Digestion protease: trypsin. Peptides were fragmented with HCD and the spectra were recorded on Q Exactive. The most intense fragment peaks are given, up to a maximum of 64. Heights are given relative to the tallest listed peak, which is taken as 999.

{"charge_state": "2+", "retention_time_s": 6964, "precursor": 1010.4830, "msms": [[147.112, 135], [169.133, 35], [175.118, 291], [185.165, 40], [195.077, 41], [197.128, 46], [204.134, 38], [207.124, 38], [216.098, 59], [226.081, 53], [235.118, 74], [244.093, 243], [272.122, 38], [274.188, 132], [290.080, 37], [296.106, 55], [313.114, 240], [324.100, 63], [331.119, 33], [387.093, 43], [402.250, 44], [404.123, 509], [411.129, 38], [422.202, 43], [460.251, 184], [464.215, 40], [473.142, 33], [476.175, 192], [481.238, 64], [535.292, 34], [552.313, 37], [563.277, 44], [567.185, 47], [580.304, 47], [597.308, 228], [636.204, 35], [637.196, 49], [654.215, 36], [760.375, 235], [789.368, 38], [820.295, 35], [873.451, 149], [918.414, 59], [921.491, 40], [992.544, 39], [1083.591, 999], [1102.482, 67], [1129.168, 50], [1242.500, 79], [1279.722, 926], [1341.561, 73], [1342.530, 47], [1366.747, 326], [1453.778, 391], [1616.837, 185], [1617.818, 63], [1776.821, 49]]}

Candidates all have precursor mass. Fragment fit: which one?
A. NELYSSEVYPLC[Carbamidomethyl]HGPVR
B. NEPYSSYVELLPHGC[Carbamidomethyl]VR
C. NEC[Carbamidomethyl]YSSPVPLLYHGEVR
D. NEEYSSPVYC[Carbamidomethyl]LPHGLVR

Option C, NEC[Carbamidomethyl]YSSPVPLLYHGEVR. Count the b and y ions that match: 3 for A, 3 for B, 15 for C and 3 for D.

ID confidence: 99%
Fragment ions: 169.13 = internal PV-CO, 175.12 = y1, 197.13 = internal PV, 216.10 = a2, 226.08 = b2-H2O, 244.09 = b2, 272.12 = internal SSP, 274.19 = y2, 290.08 = internal EC[Carbamidomethyl], 296.11 = internal C[Carbamidomethyl]Y-CO, 324.10 = internal C[Carbamidomethyl]Y, 387.09 = b3-NH3, 404.12 = b3, 411.13 = internal C[Carbamidomethyl]YS, 460.25 = y4, 567.19 = b4, 597.31 = y5, 636.20 = b5-H2O, 637.20 = b5-NH3, 654.22 = b5, 760.38 = y6, 820.30 = b7-H2O, 873.45 = y7, 1083.59 = y9, 1279.72 = y11, 1366.75 = y12, 1453.78 = y13, 1616.84 = y14